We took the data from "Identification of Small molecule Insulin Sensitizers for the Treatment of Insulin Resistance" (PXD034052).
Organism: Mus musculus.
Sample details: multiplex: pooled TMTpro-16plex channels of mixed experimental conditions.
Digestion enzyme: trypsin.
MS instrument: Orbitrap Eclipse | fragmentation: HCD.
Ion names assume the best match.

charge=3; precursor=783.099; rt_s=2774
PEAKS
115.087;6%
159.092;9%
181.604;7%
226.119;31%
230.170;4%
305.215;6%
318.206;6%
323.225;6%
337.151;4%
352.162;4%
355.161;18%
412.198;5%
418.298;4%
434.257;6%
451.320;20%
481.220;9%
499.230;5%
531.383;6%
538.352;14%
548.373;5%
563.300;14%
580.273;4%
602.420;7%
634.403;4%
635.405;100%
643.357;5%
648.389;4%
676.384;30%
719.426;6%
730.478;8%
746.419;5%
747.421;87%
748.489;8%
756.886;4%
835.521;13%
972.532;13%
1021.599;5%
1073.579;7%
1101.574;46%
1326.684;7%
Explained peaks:
635.405 → y3
747.421 → b4
1101.574 → b7
226.119 → internal PQ
676.384 → b3
451.320 → y1
355.161 → internal PQE
563.300 → b2
538.352 → y2
972.532 → b6
835.521 → y5
159.092 → immonium W
748.489 → y4
730.478 → y4-H2O
1326.684 → b9
1073.579 → a7
434.257 → b1
318.206 → y3^2+
305.215 → tag ion
719.426 → a4
412.198 → internal PQW
1021.599 → y6
499.230 → internal PQWS
648.389 → a3
337.151 → internal PQE-H2O
580.273 → internal PQEPQ
Proposed sequence: [+304.2071]-EELAPQEPQWSLPSK[+304.2071] - 0.99
Elemental formula: C94[13C]14H169N21[15N]4O32 | Calculated mass: 2346.2717 Da | Bond coverage: 12 of 14 | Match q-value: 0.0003 | Precursor neutral mass: 2346.275 Da